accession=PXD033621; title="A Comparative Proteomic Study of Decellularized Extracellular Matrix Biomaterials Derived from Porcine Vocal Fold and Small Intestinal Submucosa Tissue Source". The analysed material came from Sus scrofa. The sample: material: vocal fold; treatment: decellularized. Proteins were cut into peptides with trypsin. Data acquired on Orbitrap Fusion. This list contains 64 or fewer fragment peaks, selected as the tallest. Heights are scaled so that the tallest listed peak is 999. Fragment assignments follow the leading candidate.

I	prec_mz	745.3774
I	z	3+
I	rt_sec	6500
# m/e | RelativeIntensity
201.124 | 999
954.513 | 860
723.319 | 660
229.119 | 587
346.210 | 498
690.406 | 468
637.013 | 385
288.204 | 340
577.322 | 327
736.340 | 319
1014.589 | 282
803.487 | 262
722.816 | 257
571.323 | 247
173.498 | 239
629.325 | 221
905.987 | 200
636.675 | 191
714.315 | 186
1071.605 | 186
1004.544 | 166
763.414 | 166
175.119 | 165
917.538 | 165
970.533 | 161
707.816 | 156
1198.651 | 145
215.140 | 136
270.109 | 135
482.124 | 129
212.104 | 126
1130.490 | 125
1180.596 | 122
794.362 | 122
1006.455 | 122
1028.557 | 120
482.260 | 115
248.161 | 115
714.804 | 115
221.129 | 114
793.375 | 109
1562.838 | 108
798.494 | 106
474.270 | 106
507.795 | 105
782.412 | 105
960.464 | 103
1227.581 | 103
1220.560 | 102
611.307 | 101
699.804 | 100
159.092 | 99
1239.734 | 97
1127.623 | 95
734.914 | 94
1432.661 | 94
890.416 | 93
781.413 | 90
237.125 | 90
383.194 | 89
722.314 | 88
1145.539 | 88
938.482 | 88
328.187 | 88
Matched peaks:
mz,ion
248.161,y2+ +TK
577.322,y5+ +TDI
690.406,y6+ +L
803.487,y7+ +I
917.538,y8+ +N
1014.589,y9+ +P
507.795,y9++
1071.605,y10+ +G
736.340,b5+
793.375,b6+ +G
890.416,b7+ +P
1220.560,b11+
707.816,b13-NH3++
270.109,internal GPD
159.092,imm W
First choice: KIWC[Carboxymethyl]FGPDGTGPNILTDITK [0.99]
Modified residues: carboxymethylation on C4
Error: +0.7 ppm
Measured neutral mass: 2233.110 Da
Residues the ladder does not order: K1-F5, D8-T10, T16-I18, T19-K20